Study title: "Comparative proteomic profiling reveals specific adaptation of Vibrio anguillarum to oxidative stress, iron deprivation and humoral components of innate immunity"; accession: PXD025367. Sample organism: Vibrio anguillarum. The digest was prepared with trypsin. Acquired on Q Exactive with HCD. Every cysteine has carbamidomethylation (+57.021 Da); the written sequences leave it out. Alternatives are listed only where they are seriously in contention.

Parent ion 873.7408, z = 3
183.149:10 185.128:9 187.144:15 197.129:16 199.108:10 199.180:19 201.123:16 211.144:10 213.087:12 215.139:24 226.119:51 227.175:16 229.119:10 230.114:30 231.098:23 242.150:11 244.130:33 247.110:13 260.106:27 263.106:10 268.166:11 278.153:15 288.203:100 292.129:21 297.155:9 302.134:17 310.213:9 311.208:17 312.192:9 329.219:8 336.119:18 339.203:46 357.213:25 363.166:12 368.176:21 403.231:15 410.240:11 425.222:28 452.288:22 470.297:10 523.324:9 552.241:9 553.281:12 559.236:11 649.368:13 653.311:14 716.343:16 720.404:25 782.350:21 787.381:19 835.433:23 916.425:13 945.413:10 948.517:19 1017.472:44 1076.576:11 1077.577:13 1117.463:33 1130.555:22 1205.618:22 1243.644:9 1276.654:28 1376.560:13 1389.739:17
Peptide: MVHN[Deamidated]GIEYGDMQLITEAYQFMK
Estimated probability: 0.95
Alternatives: none
Chemical formula: C116H175N27O36S3
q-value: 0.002
Protein match: 6-phosphogluconate dehydrogenase, decarboxylating (gnd, A0AAW4ALD8)
Location: 184-205
Residues the ladder does not order: M1-H3, N4-I6, G9-D10, M11-Q12, M21-K22
Ion assignments: y2 = 278.153; internal TEA = 302.134; internal YGD = 336.119; internal AYQ = 363.166; b3 = 368.176; y3 = 425.222; y4 = 553.281; b10(2+) = 559.236; b6 = 653.311; y5 = 716.343; b7 = 782.350; y6 = 787.381; y7 = 916.425; b8 = 945.413; y8 = 1017.472; b10 = 1117.463; y9 = 1130.555; y10 = 1243.644; b12 = 1376.560